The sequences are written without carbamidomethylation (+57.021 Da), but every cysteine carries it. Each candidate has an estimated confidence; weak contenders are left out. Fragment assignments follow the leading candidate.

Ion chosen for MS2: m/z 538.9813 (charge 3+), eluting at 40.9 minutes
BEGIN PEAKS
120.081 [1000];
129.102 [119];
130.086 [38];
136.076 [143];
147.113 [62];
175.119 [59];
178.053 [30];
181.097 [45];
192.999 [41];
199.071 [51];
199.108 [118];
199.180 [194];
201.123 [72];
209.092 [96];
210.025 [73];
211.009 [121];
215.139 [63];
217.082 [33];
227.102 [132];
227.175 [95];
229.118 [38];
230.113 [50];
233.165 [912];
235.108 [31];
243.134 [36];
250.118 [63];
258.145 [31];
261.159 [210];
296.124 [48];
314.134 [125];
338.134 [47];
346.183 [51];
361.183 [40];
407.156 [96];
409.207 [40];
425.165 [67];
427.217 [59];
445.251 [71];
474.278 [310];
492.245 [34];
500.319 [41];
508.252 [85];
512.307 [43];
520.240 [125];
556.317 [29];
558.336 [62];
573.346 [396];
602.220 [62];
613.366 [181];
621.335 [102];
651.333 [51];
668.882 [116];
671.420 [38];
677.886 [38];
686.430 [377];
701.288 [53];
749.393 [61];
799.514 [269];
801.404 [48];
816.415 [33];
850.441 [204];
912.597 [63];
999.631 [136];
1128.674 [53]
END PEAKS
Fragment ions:
  147.113 y_1
  474.278 y_4
  573.346 y_5
  686.430 y_6
  799.514 y_7
  912.597 y_8
  999.631 y_9
  500.319 y_9++
  1128.674 y_10
  613.366 y_11++
  677.886 y_12++
  261.159 b_2
  816.415 b_7
  129.102 y_1-H2O
  130.086 y_1-NH3
  556.317 y_5-NH3
  668.882 y_12-H2O++
  233.165 a_2
  199.071 internal ES-H2O
  199.108 internal EP-CO
  199.180 internal LL-CO
  201.123 internal SL
  209.092 internal EP-H2O
  215.139 internal IE-CO
  217.082 internal ES
  227.102 internal EP
  227.175 internal LL
  243.134 internal IE
  296.124 internal PES-H2O
  314.134 internal PES
  427.217 internal PESL
  120.081 immonium F
Call: FIEPESLLIVGNRK
Confidence in the match: confident
Molecular formula: C74H123N19O21
Error: +4.9 ppm
Intensity explained: 72%
Species: Tepidanaerobacter acetatoxydans

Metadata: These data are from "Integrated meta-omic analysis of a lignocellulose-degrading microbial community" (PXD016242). The sample: organism: SEM1b microbial consortium (Ruminiclostridium thermocellum, Coprothermobacter proteolyticus, Methanothermobacter thermautotrophicus and others); material: cells from culture; medium: spruce cellulose medium; time: 23 h. Digestion of the proteins employed trypsin. Acquired on Q Exactive with HCD.